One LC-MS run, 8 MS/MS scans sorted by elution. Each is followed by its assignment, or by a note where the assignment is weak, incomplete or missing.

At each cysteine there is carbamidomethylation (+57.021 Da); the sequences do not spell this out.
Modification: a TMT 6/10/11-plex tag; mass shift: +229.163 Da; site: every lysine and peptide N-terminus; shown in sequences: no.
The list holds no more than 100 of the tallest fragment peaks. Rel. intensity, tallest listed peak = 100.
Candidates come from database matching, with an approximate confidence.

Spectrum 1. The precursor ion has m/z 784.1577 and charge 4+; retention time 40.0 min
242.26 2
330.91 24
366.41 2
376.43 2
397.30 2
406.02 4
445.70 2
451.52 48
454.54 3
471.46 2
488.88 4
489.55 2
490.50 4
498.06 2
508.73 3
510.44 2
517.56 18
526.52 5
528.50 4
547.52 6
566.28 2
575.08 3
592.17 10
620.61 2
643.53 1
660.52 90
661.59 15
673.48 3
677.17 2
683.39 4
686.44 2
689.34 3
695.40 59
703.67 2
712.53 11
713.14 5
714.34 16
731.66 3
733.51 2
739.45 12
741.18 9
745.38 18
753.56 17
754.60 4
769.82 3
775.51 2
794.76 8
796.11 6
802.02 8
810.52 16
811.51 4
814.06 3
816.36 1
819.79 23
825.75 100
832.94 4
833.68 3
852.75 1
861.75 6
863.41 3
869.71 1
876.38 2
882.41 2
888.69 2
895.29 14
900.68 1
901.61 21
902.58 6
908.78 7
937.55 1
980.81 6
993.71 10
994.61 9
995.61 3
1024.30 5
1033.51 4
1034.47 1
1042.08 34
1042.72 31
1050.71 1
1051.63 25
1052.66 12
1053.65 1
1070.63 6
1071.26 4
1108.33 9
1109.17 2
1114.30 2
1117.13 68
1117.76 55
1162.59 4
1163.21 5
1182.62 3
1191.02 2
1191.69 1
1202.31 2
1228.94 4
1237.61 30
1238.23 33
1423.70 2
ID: GPSGPQGPSGPP[Oxidation]GP[Oxidation]KGNSGEP[Oxidation]GAP[Oxidation]GNK
Posterior probability: 0.65
Runners-up: GPSGPQGPSGP[Oxidation]P[Oxidation]GPKGNSGEP[Oxidation]GAP[Oxidation]GNK (0.10)
Neutral mass: 3132.602 Da
Interpreted peaks, assuming the first:
376.43	y1
490.50	y2
547.52	y3
660.52	y4
330.91	y4(2+)
731.66	y5
901.61	y7
451.52	y7(2+)
673.48	y12(2+)
908.78	y14(2+)
993.71	y16(2+)
1042.08	y17(2+)
695.40	y17(3+)
714.34	y18(3+)
794.76	y21(3+)
471.46	b3
528.50	b4
753.56	b6
810.52	b7
1051.63	b10
895.29	b15(2+)
980.81	b17(2+)
1024.30	b18(2+)
1117.13	b20(2+)
1202.31	b22(2+)
1237.61	b23(2+)
1108.33	b20-H2O(2+)
661.59	y4+i
754.60	b6+i
811.51	b7+i
902.58	y7+i

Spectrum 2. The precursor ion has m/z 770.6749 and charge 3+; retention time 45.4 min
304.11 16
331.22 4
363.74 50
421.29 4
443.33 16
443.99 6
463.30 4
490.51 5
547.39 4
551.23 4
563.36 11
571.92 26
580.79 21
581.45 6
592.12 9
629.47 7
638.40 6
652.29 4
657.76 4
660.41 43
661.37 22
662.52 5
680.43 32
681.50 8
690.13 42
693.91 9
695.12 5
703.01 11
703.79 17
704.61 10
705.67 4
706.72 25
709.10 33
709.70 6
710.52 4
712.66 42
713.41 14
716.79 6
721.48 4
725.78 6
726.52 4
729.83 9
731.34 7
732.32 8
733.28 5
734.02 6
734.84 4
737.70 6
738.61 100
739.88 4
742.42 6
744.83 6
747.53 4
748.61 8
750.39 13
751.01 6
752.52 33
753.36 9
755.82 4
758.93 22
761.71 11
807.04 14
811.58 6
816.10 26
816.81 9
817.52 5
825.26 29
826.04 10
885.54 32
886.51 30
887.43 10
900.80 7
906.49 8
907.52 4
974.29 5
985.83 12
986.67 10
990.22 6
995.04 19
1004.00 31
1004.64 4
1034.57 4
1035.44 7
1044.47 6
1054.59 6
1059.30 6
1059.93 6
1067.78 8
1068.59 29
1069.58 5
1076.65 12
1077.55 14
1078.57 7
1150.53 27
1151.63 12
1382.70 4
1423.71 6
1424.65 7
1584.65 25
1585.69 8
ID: GTYEPEEDW[Trp->Kynurenin]EDHREER
Posterior probability: 0.85
Modified residues: oxidation to kynurenine on W9; Error: -0.3 ppm; From protein: Aquaporin-5 (Aqp5, Q9WTY4); Organism: Mus musculus; Neutral mass: 2309.003 Da
Interpreted peaks:
304.11	y2
363.74	y5(2+)
421.29	y6(2+)
580.79	y8(2+)
638.40	y9(2+)
703.01	y10(2+)
816.10	y12(2+)
551.23	b3
680.43	b4
906.49	b6
1035.44	b7
1150.53	b8
1584.65	b11
1004.00	b14(2+)
1068.59	b15(2+)
712.66	b15(3+)
571.92	y8-H2O(2+)
693.91	y10-H2O(2+)
807.04	y12-H2O(2+)
995.04	b14-H2O(2+)
681.50	b4+i
907.52	b6+i
1151.63	b8+i
1585.69	b11+i

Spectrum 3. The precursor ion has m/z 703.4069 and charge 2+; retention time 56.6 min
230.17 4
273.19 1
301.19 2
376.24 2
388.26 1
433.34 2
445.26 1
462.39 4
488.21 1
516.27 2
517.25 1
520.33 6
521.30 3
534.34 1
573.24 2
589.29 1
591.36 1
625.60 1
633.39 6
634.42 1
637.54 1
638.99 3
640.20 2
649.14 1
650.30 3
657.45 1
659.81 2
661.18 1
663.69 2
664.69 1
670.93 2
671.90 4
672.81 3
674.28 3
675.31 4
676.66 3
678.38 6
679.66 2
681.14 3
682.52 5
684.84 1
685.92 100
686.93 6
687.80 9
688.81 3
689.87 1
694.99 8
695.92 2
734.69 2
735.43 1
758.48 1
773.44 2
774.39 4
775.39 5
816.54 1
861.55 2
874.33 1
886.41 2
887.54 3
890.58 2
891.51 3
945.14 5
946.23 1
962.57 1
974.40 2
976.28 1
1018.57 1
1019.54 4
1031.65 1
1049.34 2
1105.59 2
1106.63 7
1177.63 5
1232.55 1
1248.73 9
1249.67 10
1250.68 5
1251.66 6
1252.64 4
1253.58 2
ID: ASGAGEALSGK
Posterior probability: 0.90
Modified residues: only the fixed ones; Error: +1.0 ppm; From protein: Collagen alpha-1(XII) chain (Col12a1, Q60847); Organism: Mus musculus; Neutral mass: 1404.799 Da
Interpreted peaks:
376.24	y1
433.34	y2
520.33	y3
633.39	y4
890.58	y7
1105.59	y10
301.19	b1
886.41	b8
634.42	y4+i

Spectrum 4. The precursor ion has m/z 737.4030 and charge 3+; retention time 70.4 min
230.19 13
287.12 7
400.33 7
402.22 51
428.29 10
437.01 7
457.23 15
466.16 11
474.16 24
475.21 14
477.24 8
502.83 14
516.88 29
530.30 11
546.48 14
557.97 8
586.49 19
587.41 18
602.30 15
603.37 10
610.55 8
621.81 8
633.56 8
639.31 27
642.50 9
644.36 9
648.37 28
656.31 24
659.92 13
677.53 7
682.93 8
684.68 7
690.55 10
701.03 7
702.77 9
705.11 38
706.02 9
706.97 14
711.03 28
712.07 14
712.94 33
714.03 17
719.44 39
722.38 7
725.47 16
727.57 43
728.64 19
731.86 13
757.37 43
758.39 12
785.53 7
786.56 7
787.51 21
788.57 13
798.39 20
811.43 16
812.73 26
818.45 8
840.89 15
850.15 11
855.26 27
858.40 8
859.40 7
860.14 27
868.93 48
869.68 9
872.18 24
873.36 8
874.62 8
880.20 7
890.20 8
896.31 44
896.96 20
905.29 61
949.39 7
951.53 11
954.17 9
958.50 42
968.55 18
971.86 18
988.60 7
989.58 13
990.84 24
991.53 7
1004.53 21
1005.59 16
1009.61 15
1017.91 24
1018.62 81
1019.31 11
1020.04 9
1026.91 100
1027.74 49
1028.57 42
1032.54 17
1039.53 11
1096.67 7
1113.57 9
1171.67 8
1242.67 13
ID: GDQGPNGLAGKP[Oxidation]GLP[Oxidation]GER
Posterior probability: 0.65
Neutral mass: 2209.187 Da
Interpreted peaks:
474.16	y4
644.36	y6
757.37	y7
557.97	y8(2+)
1171.67	y9
586.49	y9(2+)
1242.67	y10
621.81	y10(2+)
706.97	y12(2+)
840.89	y15(2+)
905.29	y16(2+)
402.22	b2
530.30	b3
798.39	b6
855.26	b7
968.55	b8
1039.53	b9
727.57	b11(2+)
868.93	b14(2+)
1018.62	b17(2+)
812.73	y14(2+) or b13(2+)
758.39	y7+i

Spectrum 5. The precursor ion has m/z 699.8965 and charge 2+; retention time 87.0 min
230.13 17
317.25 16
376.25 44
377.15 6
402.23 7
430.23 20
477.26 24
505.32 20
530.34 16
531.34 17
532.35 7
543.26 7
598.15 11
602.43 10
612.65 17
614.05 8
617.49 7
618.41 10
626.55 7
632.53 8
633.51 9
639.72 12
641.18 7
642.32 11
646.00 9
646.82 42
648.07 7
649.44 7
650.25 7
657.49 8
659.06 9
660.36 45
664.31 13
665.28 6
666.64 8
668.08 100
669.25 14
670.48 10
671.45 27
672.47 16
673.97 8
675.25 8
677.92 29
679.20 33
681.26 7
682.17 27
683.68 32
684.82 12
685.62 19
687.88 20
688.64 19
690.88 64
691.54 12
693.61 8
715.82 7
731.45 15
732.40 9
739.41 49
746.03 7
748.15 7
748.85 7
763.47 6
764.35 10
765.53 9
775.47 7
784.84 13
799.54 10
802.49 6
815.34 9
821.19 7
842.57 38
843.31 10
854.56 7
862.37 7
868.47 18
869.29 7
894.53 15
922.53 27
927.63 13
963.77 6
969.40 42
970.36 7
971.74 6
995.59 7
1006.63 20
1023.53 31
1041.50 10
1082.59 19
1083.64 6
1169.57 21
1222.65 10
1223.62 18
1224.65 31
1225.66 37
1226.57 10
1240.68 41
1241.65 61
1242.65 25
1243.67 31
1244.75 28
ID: SLTEAYEK
Posterior probability: 0.99
Modified residues: only the fixed ones; Error: -1.7 ppm; From protein: Dihydropyrimidinase-related protein 3 (Dpysl3, Q62188); Organism: Mus musculus; Neutral mass: 1397.778 Da
Interpreted peaks:
376.25	y1
505.32	y2
739.41	y4
868.47	y5
969.40	y6
1082.59	y7
317.25	b1
430.23	b2
531.34	b3
660.36	b4
731.45	b5
894.53	b6
1023.53	b7
642.32	b4-H2O
402.23	a2
995.59	a7
690.88	prec-H2O(2+)
377.15	y1+i
532.35	b3+i
732.40	b5+i
869.29	y5+i
970.36	y6+i
1083.64	y7+i

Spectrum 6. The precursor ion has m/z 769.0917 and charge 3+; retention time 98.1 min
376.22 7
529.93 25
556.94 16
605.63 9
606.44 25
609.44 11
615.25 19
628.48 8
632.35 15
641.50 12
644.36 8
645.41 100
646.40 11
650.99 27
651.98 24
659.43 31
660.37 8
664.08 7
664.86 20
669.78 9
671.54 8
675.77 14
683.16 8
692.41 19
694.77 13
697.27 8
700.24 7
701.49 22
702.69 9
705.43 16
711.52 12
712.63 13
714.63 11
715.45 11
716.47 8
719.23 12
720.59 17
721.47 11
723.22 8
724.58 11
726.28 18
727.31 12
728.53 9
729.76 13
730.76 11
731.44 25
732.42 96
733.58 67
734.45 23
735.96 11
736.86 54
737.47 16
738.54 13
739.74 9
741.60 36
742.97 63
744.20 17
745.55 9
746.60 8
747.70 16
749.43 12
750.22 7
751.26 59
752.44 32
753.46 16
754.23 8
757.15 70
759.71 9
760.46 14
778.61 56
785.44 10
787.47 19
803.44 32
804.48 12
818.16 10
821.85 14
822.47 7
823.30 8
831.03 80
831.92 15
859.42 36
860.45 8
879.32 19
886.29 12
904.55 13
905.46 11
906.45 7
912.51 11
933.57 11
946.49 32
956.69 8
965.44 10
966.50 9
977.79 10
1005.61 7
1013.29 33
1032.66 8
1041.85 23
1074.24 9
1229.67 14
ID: SESVVQSPSVATTASPATK
Posterior probability: 0.99
Modified residues: only the fixed ones; Error: -2.0 ppm; From protein: Aminoacyl tRNA synthase complex-interacting multifunctional protein 1 (Aimp1, P31230); Organism: Mus musculus; Neutral mass: 2304.253 Da
Interpreted peaks:
376.22	y1
645.41	y4
732.42	y5
803.44	y6
904.55	y7
1005.61	y8
632.35	b4
731.44	b5
859.42	b6
946.49	b7
1229.67	b10
650.99	b11(2+)
701.49	b12(2+)
787.47	b14(2+)
831.03	b15(2+)
965.44	b18(2+)
785.44	y6-H2O
742.97	b13-H2O(2+)
778.61	b14-H2O(2+)
646.40	y4+i
804.48	y6+i
860.45	b6+i

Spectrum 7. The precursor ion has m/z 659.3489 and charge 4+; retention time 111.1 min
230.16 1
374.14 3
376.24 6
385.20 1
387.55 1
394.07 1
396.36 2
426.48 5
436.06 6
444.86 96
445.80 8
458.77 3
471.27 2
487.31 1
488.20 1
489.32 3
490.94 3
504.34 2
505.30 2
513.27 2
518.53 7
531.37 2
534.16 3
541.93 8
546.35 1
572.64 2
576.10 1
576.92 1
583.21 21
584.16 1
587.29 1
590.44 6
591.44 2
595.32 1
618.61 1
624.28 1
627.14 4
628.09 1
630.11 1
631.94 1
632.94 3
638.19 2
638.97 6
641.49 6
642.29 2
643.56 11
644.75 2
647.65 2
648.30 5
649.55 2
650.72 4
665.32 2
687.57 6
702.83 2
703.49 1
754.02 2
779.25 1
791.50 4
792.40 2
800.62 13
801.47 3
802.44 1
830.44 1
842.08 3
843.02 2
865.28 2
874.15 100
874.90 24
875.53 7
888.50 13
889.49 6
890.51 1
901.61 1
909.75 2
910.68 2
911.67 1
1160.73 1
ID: GGRPNEIEPPPPEM[Oxidation]PPW[Trp->Kynurenin]QK
Posterior probability: 0.85
Modified residues: oxidation on M14 and oxidation to kynurenine on W17; Error: -0.5 ppm; Neutral mass: 2633.366 Da
Interpreted peaks:
376.24	y1
504.34	y2
791.50	y4
888.50	y5
444.86	y5(2+)
583.21	y7(2+)
541.93	b8(2+)
590.44	b9(2+)
638.97	b10(2+)
687.57	b11(2+)
800.62	b13(2+)
874.15	b14(2+)
792.40	y4+i
889.49	y5+i

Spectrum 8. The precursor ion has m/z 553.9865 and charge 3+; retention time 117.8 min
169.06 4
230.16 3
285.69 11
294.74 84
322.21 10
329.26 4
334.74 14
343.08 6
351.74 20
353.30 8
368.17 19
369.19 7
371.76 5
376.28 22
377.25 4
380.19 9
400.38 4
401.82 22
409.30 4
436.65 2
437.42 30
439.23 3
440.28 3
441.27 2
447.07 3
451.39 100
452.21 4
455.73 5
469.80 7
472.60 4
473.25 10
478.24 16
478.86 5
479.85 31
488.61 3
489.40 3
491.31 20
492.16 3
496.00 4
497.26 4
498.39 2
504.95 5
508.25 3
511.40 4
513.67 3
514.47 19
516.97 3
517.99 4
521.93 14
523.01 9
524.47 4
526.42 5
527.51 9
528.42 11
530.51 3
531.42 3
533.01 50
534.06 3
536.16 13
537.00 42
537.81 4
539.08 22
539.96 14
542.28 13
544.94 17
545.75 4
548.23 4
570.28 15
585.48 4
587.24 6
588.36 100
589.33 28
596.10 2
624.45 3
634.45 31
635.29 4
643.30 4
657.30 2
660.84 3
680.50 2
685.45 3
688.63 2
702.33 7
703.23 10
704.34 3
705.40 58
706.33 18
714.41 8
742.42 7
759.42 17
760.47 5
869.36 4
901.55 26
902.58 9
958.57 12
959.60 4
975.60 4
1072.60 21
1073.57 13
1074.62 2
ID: ITW[Trp->Kynurenin]APVGNPDK
Posterior probability: 0.85
Modified residues: oxidation to kynurenine on W3; Error: -1.3 ppm; From protein: Collagen alpha-1(XII) chain (Col12a1, Q60847); Organism: Mus musculus; Neutral mass: 1658.938 Da
Interpreted peaks:
376.28	y1
491.31	y2
588.36	y3
294.74	y3(2+)
702.33	y4
351.74	y4(2+)
759.42	y5
380.19	y5(2+)
478.24	y7(2+)
634.45	b3
705.40	b4
401.82	b5(2+)
901.55	b6
451.39	b6(2+)
958.57	b7
479.85	b7(2+)
1072.60	b8
537.00	b8(2+)
473.25	y2-H2O
570.28	y3-H2O
377.25	y1+i
492.16	y2+i
589.33	y3+i
635.29	b3+i
706.33	b4+i
760.47	y5+i
902.58	b6+i
959.60	b7+i
1073.57	b8+i

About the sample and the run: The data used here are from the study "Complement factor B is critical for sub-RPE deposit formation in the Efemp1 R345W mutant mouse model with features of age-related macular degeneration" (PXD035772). Taxon: Mus musculus. Whole eyes minus lens; reduction, alkylation, ethanol-chloroform precipitation, trypsin digestion, TMT11 labelling, pooled, high-pH reversed-phase fractionation into 12 fractions, SPS-MS3 on Orbitrap Fusion Lumos. Enzyme used for proteolysis: trypsin. Note that the data were acquired on Orbitrap Fusion Lumos with CID fragmentation. Fragment masses are of low resolution, good to about 0.5 m/z.